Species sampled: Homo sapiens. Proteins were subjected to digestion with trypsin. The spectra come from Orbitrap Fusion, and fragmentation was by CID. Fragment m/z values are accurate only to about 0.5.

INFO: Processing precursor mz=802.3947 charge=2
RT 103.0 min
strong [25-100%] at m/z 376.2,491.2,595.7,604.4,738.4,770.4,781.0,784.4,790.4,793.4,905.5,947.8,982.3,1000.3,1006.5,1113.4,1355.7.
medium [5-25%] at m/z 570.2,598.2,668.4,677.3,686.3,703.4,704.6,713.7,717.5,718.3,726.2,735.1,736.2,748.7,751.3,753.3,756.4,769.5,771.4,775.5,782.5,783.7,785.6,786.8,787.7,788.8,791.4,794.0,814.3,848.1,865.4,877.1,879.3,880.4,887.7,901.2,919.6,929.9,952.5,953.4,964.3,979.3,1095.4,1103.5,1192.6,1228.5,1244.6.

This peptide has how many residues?
It contains 11 residues.

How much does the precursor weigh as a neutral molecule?
1602.775 Da, from (m/z − 1.00728) × 2.

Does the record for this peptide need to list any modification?
Yes. Present: oxidation on M2 and a TMT 6/10/11-plex tag on K11.

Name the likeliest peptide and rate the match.
* TM[Oxidation]YWTDSVLDK[TMT6plex] (high)

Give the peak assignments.
376.2  y1
491.2  y2
570.2  a4
598.2  b4
604.4  y3
703.4  y4
704.6  y4 iso1
790.4  y5
791.4  y5 iso1
793.4  precursor-18^2
814.3  b6
901.2  b7
905.5  y6
982.3  b8-18
1000.3  b8
1006.5  y7
1095.4  b9-18
1113.4  b9
1192.6  y8
1228.5  b10
1355.7  y9

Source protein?
Nidogen-2 (NID2, Q14112), residues 1199 to 1209.